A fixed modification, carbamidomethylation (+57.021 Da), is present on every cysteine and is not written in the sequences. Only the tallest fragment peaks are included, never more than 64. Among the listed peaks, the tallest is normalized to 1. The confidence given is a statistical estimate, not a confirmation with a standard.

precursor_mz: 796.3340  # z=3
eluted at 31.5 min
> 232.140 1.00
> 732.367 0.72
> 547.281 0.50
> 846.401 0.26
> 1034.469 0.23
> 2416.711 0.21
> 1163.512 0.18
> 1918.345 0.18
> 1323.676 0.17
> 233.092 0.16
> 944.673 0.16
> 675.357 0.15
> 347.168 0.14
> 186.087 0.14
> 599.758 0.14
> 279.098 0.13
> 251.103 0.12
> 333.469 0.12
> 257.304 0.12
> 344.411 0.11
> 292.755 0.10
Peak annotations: 186.09 (int. NA); 232.14 (y2+); 251.10 (a2+); 279.10 (b2+); 347.17 (y3+); 547.28 (y5+); 732.37 (y7+); 846.40 (y8+); 1034.47 (y10+); 1163.51 (y11+)
Top hit: YDNAEDAKDAMEGMNGQSLDGR
Probability: 90%
Elemental formula: C94H147N29O40S2
Monoisotopic mass: 2385.9802 Da
Error: +0.0 ppm
Bond coverage: 8 of 21
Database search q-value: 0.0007
Order not fixed by the main ion series: Y1-D2, N3-M11, G13-M14, G16-Q17, S18-L19, G21-R22

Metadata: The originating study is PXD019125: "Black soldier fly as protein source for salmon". Organism: Salmo salar. Experimental condition: material: skin mucus; time: 7 weeks of feeding. Digestion protease: trypsin. Spectra were acquired by HCD fragmentation; the instrument was Q Exactive.